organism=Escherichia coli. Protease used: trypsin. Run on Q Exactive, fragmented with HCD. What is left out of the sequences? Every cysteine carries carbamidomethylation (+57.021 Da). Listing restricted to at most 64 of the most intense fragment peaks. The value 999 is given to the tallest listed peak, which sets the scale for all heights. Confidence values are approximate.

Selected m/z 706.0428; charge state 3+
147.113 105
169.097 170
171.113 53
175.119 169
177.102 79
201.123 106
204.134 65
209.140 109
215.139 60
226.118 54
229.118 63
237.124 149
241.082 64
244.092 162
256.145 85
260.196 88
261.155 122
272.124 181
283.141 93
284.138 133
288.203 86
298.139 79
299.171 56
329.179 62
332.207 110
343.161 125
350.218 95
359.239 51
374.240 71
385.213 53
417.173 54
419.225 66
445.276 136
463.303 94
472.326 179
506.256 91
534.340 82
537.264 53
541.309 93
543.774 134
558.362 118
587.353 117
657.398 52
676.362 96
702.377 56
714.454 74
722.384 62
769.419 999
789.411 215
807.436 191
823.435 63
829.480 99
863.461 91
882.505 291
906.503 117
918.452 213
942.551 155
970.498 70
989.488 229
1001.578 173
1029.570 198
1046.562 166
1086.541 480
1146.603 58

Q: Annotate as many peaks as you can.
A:
- 147.113: y1
- 260.196: y2
- 374.240: y3
- 445.276: y4
- 558.362: y5
- 714.454: y7
- 829.480: y8
- 350.218: b3
- 463.303: b4
- 534.340: b5
- 807.436: b8
- 906.503: b9
- 332.207: b3-H2O
- 209.140: a2
- 272.124: internal DGV
- 299.171: internal IAN

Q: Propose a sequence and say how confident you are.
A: HVLIATDGVFSM(+15.99)DGVIANLK
Chance of being right: 0.99
Likely interfering peptide: VRGEVIDIFPAESDDIALR, charge 3, m/z 705.71; its peaks: y1 175.119, y2 288.203, y3 359.239, y4 472.326, b5 541.309, y5 587.353, y6 702.377, b7 769.419, y7 789.411, b8 882.505, y8 918.452, y9 989.488, b9 1029.570, y10 1086.541